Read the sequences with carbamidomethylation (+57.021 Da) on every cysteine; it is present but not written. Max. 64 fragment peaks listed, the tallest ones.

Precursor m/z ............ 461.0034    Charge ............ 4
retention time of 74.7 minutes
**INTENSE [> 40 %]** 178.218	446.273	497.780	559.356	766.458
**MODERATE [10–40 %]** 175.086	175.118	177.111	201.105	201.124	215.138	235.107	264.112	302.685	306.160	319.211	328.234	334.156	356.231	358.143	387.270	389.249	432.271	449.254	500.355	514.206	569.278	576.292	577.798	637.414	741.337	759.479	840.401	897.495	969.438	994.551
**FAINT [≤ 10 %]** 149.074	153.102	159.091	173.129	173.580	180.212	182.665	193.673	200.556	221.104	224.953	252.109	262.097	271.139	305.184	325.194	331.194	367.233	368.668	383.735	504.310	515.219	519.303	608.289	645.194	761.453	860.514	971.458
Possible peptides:
1. DFNHINVELSLLGK[+114.0429]K | 95%
PTMs: a diglycine remnant of ubiquitin on K14
Formula: C82H133N23O25
Calculated mass: 1839.9843 Da
Explained intensity: 22%
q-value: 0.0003
Protein: Large ribosomal subunit protein uL6 (RPL9, P32969)
Protein's organism: Homo sapiens
Precursor neutral mass: 1839.984 Da
Order taken from the database: D1-H4, I5-N6, S10-L11, K14-K15
Ion assignments: 235.11: a2+; 389.25: y2+; 446.27: y3+; 514.21: b4+; 559.36: y4+; 741.34: b6+; 759.48: y6+; 840.40: b7+; 969.44: b8+

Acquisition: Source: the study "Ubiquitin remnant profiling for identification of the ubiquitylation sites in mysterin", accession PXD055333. The sample derives from Homo sapiens. Sample details: strain: HEK293T; material: cells; genotype: mysterin RING finger mutant (H4014N) overexpression; extract: K-ε-GG ubiquitin remnant peptide enrichment. Digestion was done with trypsin. Spectra were acquired by HCD fragmentation; the instrument was Orbitrap Fusion Lumos.